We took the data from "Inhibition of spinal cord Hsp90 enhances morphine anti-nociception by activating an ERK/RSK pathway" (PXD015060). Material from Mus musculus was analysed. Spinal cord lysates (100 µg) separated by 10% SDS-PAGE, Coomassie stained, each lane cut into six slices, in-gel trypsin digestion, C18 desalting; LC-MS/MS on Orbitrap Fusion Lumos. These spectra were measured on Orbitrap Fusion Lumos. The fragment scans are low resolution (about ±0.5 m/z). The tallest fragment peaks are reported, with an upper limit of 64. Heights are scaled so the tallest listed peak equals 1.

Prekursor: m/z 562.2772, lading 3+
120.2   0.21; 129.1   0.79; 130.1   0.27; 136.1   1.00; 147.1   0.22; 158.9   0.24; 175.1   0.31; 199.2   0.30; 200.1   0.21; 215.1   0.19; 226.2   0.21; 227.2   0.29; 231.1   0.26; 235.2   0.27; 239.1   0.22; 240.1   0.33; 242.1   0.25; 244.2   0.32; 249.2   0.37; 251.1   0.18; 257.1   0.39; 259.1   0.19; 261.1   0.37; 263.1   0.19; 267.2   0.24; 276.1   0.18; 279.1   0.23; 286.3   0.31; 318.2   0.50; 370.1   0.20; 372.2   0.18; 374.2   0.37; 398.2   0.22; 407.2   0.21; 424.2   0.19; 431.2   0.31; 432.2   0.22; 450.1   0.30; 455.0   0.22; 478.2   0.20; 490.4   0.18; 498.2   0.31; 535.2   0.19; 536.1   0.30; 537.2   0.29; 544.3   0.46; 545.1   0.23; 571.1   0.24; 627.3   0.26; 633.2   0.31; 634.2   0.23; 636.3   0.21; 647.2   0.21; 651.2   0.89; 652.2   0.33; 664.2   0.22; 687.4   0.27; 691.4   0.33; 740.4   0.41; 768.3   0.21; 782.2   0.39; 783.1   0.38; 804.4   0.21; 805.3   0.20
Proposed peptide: (pyro)-QHSNSNMVIM(ox)LIGNK
Probability correct: 99%
Mass error: +1.5 ppm; Cleavages seen: 11 of 14; Source protein: Ras-related protein Rab-2A (Rab2a, P53994); Residues: 106-120; Species: Mus musculus; Precursor neutral mass: 1683.810 Da; Residues whose order the peaks leave open: Q1-H2, S3-N4, S5-N6
Peak identities: 651.2 b6; 129.1 y1-H2O; 318.2 y3; 544.3 y5; 782.2 b7; 261.1 y2; 249.2 b2; 691.4 y6; 652.2 b6 iso1; 498.2 b9++; 431.2 y4; 633.2 b6-H2O; 450.1 b4; 231.1 b2-H2O; 571.1 b10++; 147.1 y1; 804.4 y7